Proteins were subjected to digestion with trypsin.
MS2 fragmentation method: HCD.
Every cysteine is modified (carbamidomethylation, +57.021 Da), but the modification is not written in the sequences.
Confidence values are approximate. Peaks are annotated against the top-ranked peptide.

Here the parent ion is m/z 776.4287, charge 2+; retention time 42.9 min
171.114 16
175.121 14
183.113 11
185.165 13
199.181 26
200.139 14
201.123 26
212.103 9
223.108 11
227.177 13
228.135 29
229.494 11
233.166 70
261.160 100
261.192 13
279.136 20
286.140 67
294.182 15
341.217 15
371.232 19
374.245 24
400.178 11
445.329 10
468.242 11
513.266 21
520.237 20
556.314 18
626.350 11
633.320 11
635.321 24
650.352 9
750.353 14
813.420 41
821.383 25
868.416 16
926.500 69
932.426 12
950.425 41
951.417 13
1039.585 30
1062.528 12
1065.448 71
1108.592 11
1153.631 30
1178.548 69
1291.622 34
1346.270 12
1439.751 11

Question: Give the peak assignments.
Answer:
294.182,y2
650.352,y5
813.420,y6
926.500,y7
1039.585,y8
1153.631,y9
171.114,b2
286.140,b3
513.266,b5
626.350,b6
633.320,y5-NH3
341.217,int. INI

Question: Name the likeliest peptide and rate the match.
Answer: IGDINIIYENLFK (99%)
Another precursor seems to contribute: LFILDEADEMLSR, charge 2, m/z 776.39; its peaks: y1 175.121, b2 261.160, b3 374.245, y5 635.321, y7 821.383, y8 950.425, y9 1065.448, y11 1291.622